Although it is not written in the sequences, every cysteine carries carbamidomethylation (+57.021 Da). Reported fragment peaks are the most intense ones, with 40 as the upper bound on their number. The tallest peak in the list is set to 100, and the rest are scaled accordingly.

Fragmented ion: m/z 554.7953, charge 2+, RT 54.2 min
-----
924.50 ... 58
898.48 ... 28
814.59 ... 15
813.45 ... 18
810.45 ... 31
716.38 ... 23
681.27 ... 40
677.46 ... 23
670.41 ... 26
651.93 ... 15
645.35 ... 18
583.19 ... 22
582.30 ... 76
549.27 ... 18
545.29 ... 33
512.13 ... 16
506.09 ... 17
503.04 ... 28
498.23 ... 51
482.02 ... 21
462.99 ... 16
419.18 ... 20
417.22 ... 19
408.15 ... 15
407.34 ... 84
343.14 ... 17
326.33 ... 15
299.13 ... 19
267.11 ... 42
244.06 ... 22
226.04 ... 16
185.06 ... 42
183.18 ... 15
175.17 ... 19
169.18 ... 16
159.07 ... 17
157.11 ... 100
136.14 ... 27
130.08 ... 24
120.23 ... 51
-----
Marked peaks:
- y1, 175.17
- y3, 419.18
- y4, 582.30
- y5, 681.27
- y6, 810.45
- y7, 924.50
- y7++, 462.99
- b2, 185.06
- b3, 299.13
- a2, 157.11
- p-H2O++, 545.29
- immonium Y, 136.14
- y4 M+1, 583.19
ID: AINEVYMLR (0.99)
Chemical formula: C49H81N13O14S; Monoisotopic mass: 1107.5747 Da; Bonds covered: 6 of 8; Residues the ladder does not order: A1-I2, M7-L8

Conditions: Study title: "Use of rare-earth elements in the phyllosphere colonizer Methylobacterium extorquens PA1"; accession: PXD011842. Source species: Methylorubrum extorquens PA1. Sample conditions: strain: PA1; material: bacterial cells; setting: in planta (Arabidopsis thaliana phyllosphere). Peptides were generated by digestion with trypsin. Fragment spectra were generated by HCD and measured on Orbitrap Fusion. Expect fragment mass errors of up to 0.5 m/z.